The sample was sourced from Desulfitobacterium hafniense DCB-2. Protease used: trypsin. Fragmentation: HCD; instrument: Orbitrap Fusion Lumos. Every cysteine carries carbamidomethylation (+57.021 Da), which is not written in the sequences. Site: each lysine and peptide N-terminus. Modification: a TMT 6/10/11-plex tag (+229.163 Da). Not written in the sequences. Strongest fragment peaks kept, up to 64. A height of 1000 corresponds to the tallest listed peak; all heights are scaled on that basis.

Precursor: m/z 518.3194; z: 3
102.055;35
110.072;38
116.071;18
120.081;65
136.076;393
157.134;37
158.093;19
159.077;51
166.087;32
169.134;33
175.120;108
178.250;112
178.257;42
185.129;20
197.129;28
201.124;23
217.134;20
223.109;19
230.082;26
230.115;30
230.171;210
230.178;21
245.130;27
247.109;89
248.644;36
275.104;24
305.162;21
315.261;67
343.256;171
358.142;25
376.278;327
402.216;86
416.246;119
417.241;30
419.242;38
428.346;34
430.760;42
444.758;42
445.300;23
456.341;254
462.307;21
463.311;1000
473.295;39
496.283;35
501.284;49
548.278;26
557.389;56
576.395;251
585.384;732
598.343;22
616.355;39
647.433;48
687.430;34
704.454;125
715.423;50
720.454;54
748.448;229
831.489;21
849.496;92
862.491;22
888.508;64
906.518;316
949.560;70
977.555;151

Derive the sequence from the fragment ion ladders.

From precursor m/z 518.3194 and charge 3+, the neutral mass comes to 1551.936 Da.

y ions, from the C-terminus, starting at water plus a proton (19.018):
y1 376.278: +357.260 = K(+229.16)
y2 463.311: +87.033 = S
y3 576.395: +113.084 = L/I
y4 647.433: +71.038 = A
y5 704.454: +57.021 = G
Delta mass, final y ion to intact peptide (MH+): 848.49 = an unread stretch

b series read N-terminus first; origin at a proton (1.007):
b1 343.256: +342.249 = L/I with the terminal +229.16
b2 456.341: +113.085 = L/I
b3 585.384: +129.043 = E
b4 748.448: +163.064 = Y
b5 849.496: +101.048 = T
b6 906.518: +57.022 = G
b7 977.555: +71.037 = A
From the final b ion to the whole peptide (MH+ minus water): 557.38 = an unread stretch

The peptide matched here is LIEYTGALSK; its mass is calculated as 1551.928 Da. The masses do not tell L from I, so that choice is not read from the ladders.

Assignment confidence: 99%
Explained peaks:
102.055	E immonium
136.076	Y immonium
157.134	int(AL-CO)
159.077	int(TG)
185.129	int(AL)
201.124	int(LS)
230.115	int(TGA)
230.171	intact tag
315.261	a1+
343.256	b1+
376.278	y1+
428.346	a2+
445.300	y2-H2O+
456.341	b2+
463.311	y2+
557.389	a3+
576.395	y3+
585.384	b3+
647.433	y4+
687.430	y5-NH3+
704.454	y5+
720.454	a4+
748.448	b4+
831.489	b5-H2O+
849.496	b5+
888.508	b6-H2O+
906.518	b6+
949.560	a7+
977.555	b7+